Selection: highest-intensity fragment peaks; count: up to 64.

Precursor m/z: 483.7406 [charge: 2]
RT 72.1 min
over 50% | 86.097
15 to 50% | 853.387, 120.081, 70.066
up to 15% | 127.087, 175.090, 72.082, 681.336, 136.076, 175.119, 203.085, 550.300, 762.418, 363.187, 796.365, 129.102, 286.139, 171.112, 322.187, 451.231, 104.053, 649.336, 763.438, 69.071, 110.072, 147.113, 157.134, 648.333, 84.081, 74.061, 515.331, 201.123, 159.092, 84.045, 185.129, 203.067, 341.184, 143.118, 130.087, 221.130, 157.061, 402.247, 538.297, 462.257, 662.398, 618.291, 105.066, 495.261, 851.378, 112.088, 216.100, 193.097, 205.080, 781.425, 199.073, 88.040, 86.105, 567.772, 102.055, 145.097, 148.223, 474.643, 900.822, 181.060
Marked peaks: 175.119 y1 +R, 322.187 y2 +F, 451.231 y3 +E, 550.300 y4 +V, 681.336 y5 +M, 796.365 y6 +D, 853.387 y7 +G, 171.112 b2 +IG, 286.139 b3 +D, 143.118 a2, 72.082 V immonium, 84.045 E-H2O immonium, 86.097 L/I immonium, 88.040 D immonium, 102.055 E immonium, 104.053 M immonium, 112.088 R-NH3 immonium, 120.081 F immonium
Peptide matches:
- IGDMVEFR (99%)
Modifications: none | Bonds covered: 7 of 7 | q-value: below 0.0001 | Protein match: NADH-cytochrome b5 reductase 1 (Cyb5r1, Q9DB73) | Position in protein: 140-147 | Organism: Mus musculus | Precursor neutral mass: 965.467 Da | Order not shown by the fragments: none

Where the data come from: The sample was taken from Mus musculus. Sample details: strain: CT26; tumor type: colorectal cancer; extract: membrane-enriched fraction. The proteins were cleaved with trypsin. Fragmentation: HCD; instrument: Q Exactive.